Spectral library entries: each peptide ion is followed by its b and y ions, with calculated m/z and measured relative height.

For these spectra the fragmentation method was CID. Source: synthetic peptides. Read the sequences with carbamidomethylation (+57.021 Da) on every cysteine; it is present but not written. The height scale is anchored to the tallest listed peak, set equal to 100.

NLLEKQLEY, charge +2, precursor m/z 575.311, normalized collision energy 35
> 182.081: 28 [y1]
> 228.134: 33 [b2]
> 299.682: 1 [b5++]
> 311.124: 14 [y2]
> 341.218: 46 [b3]
> 363.711: 1 [b6++]
> 405.206: 1 [y6++]
> 420.253: 3 [b7++]
> 424.208: 5 [y3]
> 461.748: 6 [y7++]
> 470.261: 36 [b4]
> 484.774: 49 [b8++]
> 518.290: 4 [y8++]
> 552.266: 8 [y4]
> 598.356: 3 [b5]
> 680.361: 34 [y5]
> 726.414: 11 [b6]
> 809.404: 84 [y6]
> 839.499: 60 [b7]
> 922.488: 100 [y7]
> 968.541: 87 [b8]
> 1035.572: 1 [y8]

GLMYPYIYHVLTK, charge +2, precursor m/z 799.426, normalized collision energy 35
> 248.160: 1 [y2]
> 302.153: 10 [b3]
> 361.245: 3 [y3]
> 437.263: 8 [y7++]
> 460.313: 3 [y4]
> 465.217: 6 [b4]
> 518.795: 1 [y8++]
> 562.269: 2 [b5]
> 567.321: 13 [y9++]
> 597.372: 6 [y5]
> 619.307: 1 [b10++]
> 648.853: 40 [y10++]
> 714.373: 19 [y11++]
> 725.333: 2 [b6]
> 726.373: 1 [b12++]
> 760.435: 13 [y6]
> 838.417: 4 [b7]
> 873.519: 5 [y7]
> 1001.480: 3 [b8]
> 1036.583: 7 [y8]
> 1133.635: 100 [y9]
> 1138.539: 2 [b9]
> 1237.607: 3 [b10]
> 1296.699: 8 [y10]
> 1350.692: 3 [b11]
> 1427.739: 1 [y11]
> 1451.739: 2 [b12]
> 1540.823: 1 [y12]

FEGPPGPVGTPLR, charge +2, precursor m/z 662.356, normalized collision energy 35
> 277.118: 3 [b2]
> 288.203: 1 [y2]
> 334.140: 2 [b3]
> 370.227: 1 [y7++]
> 385.256: 15 [y3]
> 398.737: 1 [y8++]
> 431.193: 2 [b4]
> 447.264: 6 [y9++]
> 486.303: 5 [y4]
> 495.790: 59 [y10++]
> 524.301: 100 [y11++]
> 528.245: 2 [b5]
> 543.325: 18 [y5]
> 585.267: 6 [b6]
> 588.822: 3 [y12++]
> 642.393: 1 [y6]
> 682.320: 1 [b7]
> 739.446: 15 [y7]
> 781.388: 10 [b8]
> 796.468: 8 [y8]
> 838.409: 2 [b9]
> 893.520: 26 [y9]
> 939.457: 10 [b10]
> 990.573: 4 [y10]
> 1036.510: 1 [b11]
> 1047.595: 16 [y11]
> 1149.594: 2 [b12]
> 1176.637: 1 [y12]

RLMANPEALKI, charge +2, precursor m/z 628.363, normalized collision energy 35
> 260.197: 14 [y2]
> 270.192: 1 [b2]
> 287.184: 1 [y5++]
> 335.710: 1 [y6++]
> 342.187: 1 [b6++]
> 373.281: 4 [y3]
> 392.732: 2 [y7++]
> 401.233: 1 [b3]
> 406.708: 10 [b7++]
> 428.250: 1 [y8++]
> 442.226: 13 [b8++]
> 444.318: 7 [y4]
> 472.270: 3 [b4]
> 493.771: 1 [y9++]
> 498.768: 5 [b9++]
> 550.313: 1 [y10++]
> 573.361: 1 [y5]
> 586.313: 24 [b5]
> 670.413: 6 [y6]
> 683.366: 1 [b6]
> 784.456: 1 [y7]
> 812.408: 21 [b7]
> 855.493: 2 [y8]
> 883.445: 44 [b8]
> 986.534: 1 [y9]
> 996.530: 100 [b9]
> 1099.618: 1 [y10]
> 1124.625: 3 [b10]

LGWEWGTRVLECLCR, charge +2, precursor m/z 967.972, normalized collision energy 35
> 335.150: 2 [y2]
> 357.192: 3 [b3]
> 448.234: 4 [y3]
> 475.233: 1 [y7++]
> 486.235: 5 [b4]
> 543.280: 1 [b9++]
> 553.284: 1 [y8++]
> 603.808: 2 [y9++]
> 608.264: 50 [y4]
> 632.318: 5 [y10++]
> 664.343: 1 [b11++]
> 672.314: 3 [b5]
> 725.358: 100 [y11++]
> 729.336: 2 [b6]
> 737.307: 14 [y5]
> 744.359: 3 [b12++]
> 789.879: 5 [y12++]
> 800.901: 1 [b13++]
> 830.383: 2 [b7]
> 850.391: 20 [y6]
> 882.919: 7 [y13++]
> 911.430: 9 [y14++]
> 949.459: 59 [y7]
> 986.484: 11 [b8]
> 1085.553: 6 [b9]
> 1105.561: 1 [y8]
> 1198.637: 18 [b10]
> 1206.608: 1 [y9]
> 1263.630: 1 [y10]
> 1327.679: 72 [b11]
> 1449.709: 1 [y11]
> 1487.710: 6 [b12]
> 1578.752: 1 [y12]
> 1600.794: 11 [b13]
> 1760.825: 12 [b14]

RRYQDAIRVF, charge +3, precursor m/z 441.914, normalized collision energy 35
> 157.108: 2 [b2++]
> 166.086: 9 [y1]
> 211.132: 1 [y3++]
> 238.640: 1 [b3++]
> 265.155: 2 [y2]
> 267.674: 1 [y4++]
> 302.669: 6 [b4++]
> 303.192: 6 [y5++]
> 313.210: 2 [b2]
> 360.183: 100 [b5++]
> 395.701: 6 [b6++]
> 421.256: 11 [y3]
> 452.243: 4 [b7++]
> 476.273: 4 [b3]
> 506.267: 3 [y8++]
> 530.294: 2 [b8++]
> 534.340: 16 [y4]
> 579.828: 13 [b9++]
> 584.317: 1 [y9++]
> 604.331: 1 [b4]
> 605.377: 36 [y5]
> 719.358: 1 [b5]
> 720.404: 7 [y6]
> 790.395: 1 [b6]
> 848.462: 1 [y7]
> 903.480: 1 [b7]
> 1011.526: 1 [y8]

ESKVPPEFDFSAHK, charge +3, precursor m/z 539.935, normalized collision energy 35
> 173.092: 1 [b3++]
> 178.108: 1 [y3++]
> 217.082: 3 [b2]
> 271.153: 5 [b5++]
> 284.172: 3 [y2]
> 295.158: 19 [y5++]
> 319.679: 1 [b6++]
> 345.177: 4 [b3]
> 352.672: 10 [y6++]
> 355.209: 7 [y3]
> 384.200: 6 [b7++]
> 426.206: 100 [y7++]
> 442.241: 22 [y4]
> 444.245: 8 [b4]
> 457.735: 37 [b8++]
> 515.248: 10 [b9++]
> 539.254: 3 [y9++]
> 587.780: 60 [y10++]
> 589.309: 25 [y5]
> 632.298: 4 [b11++]
> 637.314: 22 [y11++]
> 638.351: 6 [b6]
> 701.362: 12 [y12++]
> 704.336: 25 [y6]
> 736.346: 15 [b13++]
> 744.878: 11 [y13++]
> 767.393: 17 [b7]
> 851.405: 20 [y7]
> 914.462: 3 [b8]
> 980.447: 2 [y8]
> 1029.489: 2 [b9]
> 1077.500: 2 [y9]
> 1174.553: 1 [y10]

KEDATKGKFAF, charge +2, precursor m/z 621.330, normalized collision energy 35
> 237.123: 5 [y2]
> 258.145: 5 [b2]
> 273.132: 1 [b5++]
> 285.158: 1 [y5++]
> 337.179: 1 [b6++]
> 349.205: 1 [y6++]
> 373.172: 15 [b3]
> 384.192: 4 [y3]
> 429.738: 11 [b8++]
> 435.248: 3 [y8++]
> 444.209: 6 [b4]
> 492.761: 5 [y9++]
> 503.272: 30 [b9++]
> 512.287: 8 [y4]
> 538.790: 100 [b10++]
> 545.257: 6 [b5]
> 557.282: 24 [y10++]
> 569.308: 24 [y5]
> 673.352: 21 [b6]
> 697.403: 12 [y6]
> 730.373: 6 [b7]
> 798.451: 13 [y7]
> 858.468: 24 [b8]
> 869.488: 21 [y8]
> 984.515: 23 [y9]
> 1005.536: 4 [b9]
> 1076.573: 3 [b10]
> 1113.557: 18 [y10]